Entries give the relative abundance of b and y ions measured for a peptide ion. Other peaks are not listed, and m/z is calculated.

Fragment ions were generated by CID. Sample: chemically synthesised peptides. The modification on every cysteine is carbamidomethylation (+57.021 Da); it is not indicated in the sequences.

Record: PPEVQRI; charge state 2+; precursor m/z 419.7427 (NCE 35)
mass_to_charge=195.1128 | rel_int=21 | annotation=b2
mass_to_charge=324.1554 | rel_int=42 | annotation=b3
mass_to_charge=354.1954 | rel_int=125 | annotation=b6++
mass_to_charge=371.2163 | rel_int=999 | annotation=y6++
mass_to_charge=515.3300 | rel_int=104 | annotation=y4
mass_to_charge=644.3726 | rel_int=125 | annotation=y5
mass_to_charge=741.4254 | rel_int=312 | annotation=y6

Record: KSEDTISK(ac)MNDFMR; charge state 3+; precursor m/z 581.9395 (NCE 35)
mass_to_charge=175.1190 | rel_int=70 | annotation=y1
mass_to_charge=216.1343 | rel_int=10 | annotation=b2
mass_to_charge=306.1594 | rel_int=140 | annotation=y2
mass_to_charge=337.6714 | rel_int=20 | annotation=b6++
mass_to_charge=341.6525 | rel_int=120 | annotation=y5++
mass_to_charge=345.1768 | rel_int=20 | annotation=b3
mass_to_charge=381.1874 | rel_int=70 | annotation=b7++
mass_to_charge=407.1727 | rel_int=230 | annotation=y6++
mass_to_charge=453.2278 | rel_int=270 | annotation=y3
mass_to_charge=460.2038 | rel_int=80 | annotation=b4
mass_to_charge=466.2402 | rel_int=310 | annotation=b8++
mass_to_charge=492.2255 | rel_int=260 | annotation=y7++
mass_to_charge=531.7604 | rel_int=490 | annotation=b9++
mass_to_charge=535.7415 | rel_int=919 | annotation=y8++
mass_to_charge=561.2515 | rel_int=220 | annotation=b5
mass_to_charge=568.2548 | rel_int=380 | annotation=y4
mass_to_charge=588.7819 | rel_int=180 | annotation=b10++
mass_to_charge=592.2836 | rel_int=20 | annotation=y9++
mass_to_charge=642.8074 | rel_int=30 | annotation=y10++
mass_to_charge=646.2953 | rel_int=280 | annotation=b11++
mass_to_charge=674.3356 | rel_int=729 | annotation=b6
mass_to_charge=682.2977 | rel_int=999 | annotation=y5
mass_to_charge=700.3209 | rel_int=30 | annotation=y11++
mass_to_charge=719.8296 | rel_int=210 | annotation=b12++
mass_to_charge=761.3676 | rel_int=180 | annotation=b7
mass_to_charge=764.8422 | rel_int=50 | annotation=y12++
mass_to_charge=785.3498 | rel_int=290 | annotation=b13++
mass_to_charge=808.3582 | rel_int=40 | annotation=y13++
mass_to_charge=813.3382 | rel_int=669 | annotation=y6
mass_to_charge=931.4731 | rel_int=350 | annotation=b8
mass_to_charge=983.4437 | rel_int=60 | annotation=y7
mass_to_charge=1062.5135 | rel_int=80 | annotation=b9
mass_to_charge=1070.4757 | rel_int=80 | annotation=y8

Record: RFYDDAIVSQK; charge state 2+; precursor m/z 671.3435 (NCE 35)
mass_to_charge=275.1714 | rel_int=62 | annotation=y2
mass_to_charge=323.2001 | rel_int=16 | annotation=y6++
mass_to_charge=362.2034 | rel_int=468 | annotation=y3
mass_to_charge=380.7136 | rel_int=16 | annotation=y7++
mass_to_charge=384.6692 | rel_int=31 | annotation=b6++
mass_to_charge=438.2271 | rel_int=31 | annotation=y8++
mass_to_charge=441.2112 | rel_int=62 | annotation=b7++
mass_to_charge=461.2718 | rel_int=312 | annotation=y4
mass_to_charge=467.2401 | rel_int=62 | annotation=b3
mass_to_charge=490.7455 | rel_int=125 | annotation=b8++
mass_to_charge=534.2615 | rel_int=62 | annotation=b9++
mass_to_charge=574.3559 | rel_int=140 | annotation=y5
mass_to_charge=582.2671 | rel_int=796 | annotation=b4
mass_to_charge=593.2930 | rel_int=62 | annotation=y10++
mass_to_charge=598.2908 | rel_int=78 | annotation=b10++
mass_to_charge=645.3930 | rel_int=593 | annotation=y6
mass_to_charge=697.2940 | rel_int=562 | annotation=b5
mass_to_charge=760.4199 | rel_int=593 | annotation=y7
mass_to_charge=768.3311 | rel_int=343 | annotation=b6
mass_to_charge=875.4469 | rel_int=47 | annotation=y8
mass_to_charge=881.4152 | rel_int=890 | annotation=b7
mass_to_charge=980.4836 | rel_int=999 | annotation=b8
mass_to_charge=1038.5103 | rel_int=47 | annotation=y9
mass_to_charge=1067.5156 | rel_int=328 | annotation=b9
mass_to_charge=1185.5786 | rel_int=94 | annotation=y10
mass_to_charge=1195.5742 | rel_int=343 | annotation=b10

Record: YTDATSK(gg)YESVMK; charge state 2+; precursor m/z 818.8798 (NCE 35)
mass_to_charge=265.1183 | rel_int=10 | annotation=b2
mass_to_charge=278.1533 | rel_int=150 | annotation=y2
mass_to_charge=377.2217 | rel_int=60 | annotation=y3
mass_to_charge=378.6835 | rel_int=20 | annotation=y6++
mass_to_charge=380.1452 | rel_int=130 | annotation=b3
mass_to_charge=441.2036 | rel_int=50 | annotation=b7++
mass_to_charge=451.1823 | rel_int=120 | annotation=b4
mass_to_charge=464.2537 | rel_int=310 | annotation=y4
mass_to_charge=499.7524 | rel_int=110 | annotation=y7++
mass_to_charge=543.2684 | rel_int=110 | annotation=y8++
mass_to_charge=552.2300 | rel_int=190 | annotation=b5
mass_to_charge=587.2566 | rel_int=80 | annotation=b9++
mass_to_charge=593.2963 | rel_int=410 | annotation=y5
mass_to_charge=629.3108 | rel_int=779 | annotation=y10++
mass_to_charge=630.7726 | rel_int=190 | annotation=b10++
mass_to_charge=639.2620 | rel_int=180 | annotation=b6
mass_to_charge=680.3068 | rel_int=140 | annotation=b11++
mass_to_charge=686.8243 | rel_int=959 | annotation=y11++
mass_to_charge=737.3481 | rel_int=350 | annotation=y12++
mass_to_charge=745.8270 | rel_int=160 | annotation=b12++
mass_to_charge=756.3597 | rel_int=999 | annotation=y6
mass_to_charge=881.4000 | rel_int=220 | annotation=b7
mass_to_charge=998.4976 | rel_int=410 | annotation=y7
mass_to_charge=1044.4633 | rel_int=200 | annotation=b8
mass_to_charge=1085.5295 | rel_int=839 | annotation=y8
mass_to_charge=1173.5059 | rel_int=310 | annotation=b9
mass_to_charge=1186.5773 | rel_int=719 | annotation=y9
mass_to_charge=1257.6144 | rel_int=150 | annotation=y10
mass_to_charge=1260.5378 | rel_int=130 | annotation=b10
mass_to_charge=1359.6063 | rel_int=140 | annotation=b11
mass_to_charge=1372.6414 | rel_int=150 | annotation=y11
mass_to_charge=1473.6890 | rel_int=70 | annotation=y12
mass_to_charge=1490.6467 | rel_int=220 | annotation=b12

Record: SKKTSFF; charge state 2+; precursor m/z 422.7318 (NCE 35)
mass_to_charge=166.0863 | rel_int=559 | annotation=y1
mass_to_charge=216.1343 | rel_int=220 | annotation=b2
mass_to_charge=266.6581 | rel_int=34 | annotation=b5++
mass_to_charge=313.1547 | rel_int=237 | annotation=y2
mass_to_charge=315.1683 | rel_int=135 | annotation=y5++
mass_to_charge=340.1923 | rel_int=339 | annotation=b6++
mass_to_charge=344.2292 | rel_int=220 | annotation=b3
mass_to_charge=379.2158 | rel_int=220 | annotation=y6++
mass_to_charge=400.1867 | rel_int=542 | annotation=y3
mass_to_charge=445.2769 | rel_int=135 | annotation=b4
mass_to_charge=501.2344 | rel_int=119 | annotation=y4
mass_to_charge=532.3090 | rel_int=135 | annotation=b5
mass_to_charge=629.3293 | rel_int=999 | annotation=y5
mass_to_charge=679.3774 | rel_int=677 | annotation=b6
mass_to_charge=757.4243 | rel_int=17 | annotation=y6